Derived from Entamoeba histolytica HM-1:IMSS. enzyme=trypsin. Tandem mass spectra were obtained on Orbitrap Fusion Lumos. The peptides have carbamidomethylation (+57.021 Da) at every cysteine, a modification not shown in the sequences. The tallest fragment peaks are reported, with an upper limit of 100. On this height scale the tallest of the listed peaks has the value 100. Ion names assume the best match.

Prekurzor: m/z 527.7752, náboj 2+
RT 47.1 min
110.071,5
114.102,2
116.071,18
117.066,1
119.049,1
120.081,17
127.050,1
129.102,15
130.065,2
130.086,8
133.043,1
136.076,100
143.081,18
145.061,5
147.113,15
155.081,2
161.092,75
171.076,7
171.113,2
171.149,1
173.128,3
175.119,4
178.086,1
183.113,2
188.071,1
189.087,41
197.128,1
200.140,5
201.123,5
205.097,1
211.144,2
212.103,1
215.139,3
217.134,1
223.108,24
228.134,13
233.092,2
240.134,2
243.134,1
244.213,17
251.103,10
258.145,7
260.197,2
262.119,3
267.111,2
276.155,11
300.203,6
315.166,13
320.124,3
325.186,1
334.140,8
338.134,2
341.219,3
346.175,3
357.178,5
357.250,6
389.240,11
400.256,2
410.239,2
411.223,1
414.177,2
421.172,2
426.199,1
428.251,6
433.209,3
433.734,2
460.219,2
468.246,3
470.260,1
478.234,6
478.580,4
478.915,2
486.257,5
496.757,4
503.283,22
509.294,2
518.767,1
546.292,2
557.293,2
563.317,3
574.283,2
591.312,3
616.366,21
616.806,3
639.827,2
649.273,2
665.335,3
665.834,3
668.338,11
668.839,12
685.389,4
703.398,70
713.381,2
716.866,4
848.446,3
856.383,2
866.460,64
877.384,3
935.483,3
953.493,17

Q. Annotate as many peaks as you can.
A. y1 +K (147.11) | y2 +E (276.16) | y3 +L (389.24) | y4 +N (503.28) | y5 +I (616.37) | y6 +S (703.40) | y7 +Y (866.46) | y7(2+) (433.73) | y8 +S (953.49) | b2 +TS (189.09) | y1-H2O (129.10) | y1-NH3 (130.09) | y2-H2O (258.15) | y4-NH3 (486.26) | y6-H2O (685.39) | y7-H2O (848.45) | y8-H2O (935.48) | y8-H2O(2+) (468.25) | b2-H2O (171.08) | b3-H2O (334.14) | b4-H2O (421.17) | a2 (161.09) | parent-H2O(2+) (518.77) | internal-SI-CO (173.13) | internal-SI-H2O (183.11) | internal-IN-CO (200.14) | internal-SI (201.12) | internal-LE-CO (215.14) | internal-SY-CO (223.11) | internal-IN (228.13) | internal-SY-H2O (233.09) | internal-LE (243.13) | internal-SY (251.10) | internal-SIN (315.17) | internal-SYS-H2O (320.12) | internal-SYS (338.13) | internal-INL (341.22) | internal-NLE (357.18) | internal-SINL (428.25) | internal-INLE (470.26) | imm Y (136.08)

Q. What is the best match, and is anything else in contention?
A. TSYSINLEK (99%)

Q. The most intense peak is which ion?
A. m/z 136.076 corresponds to imm Y, i.e. the immonium ion of tyrosine.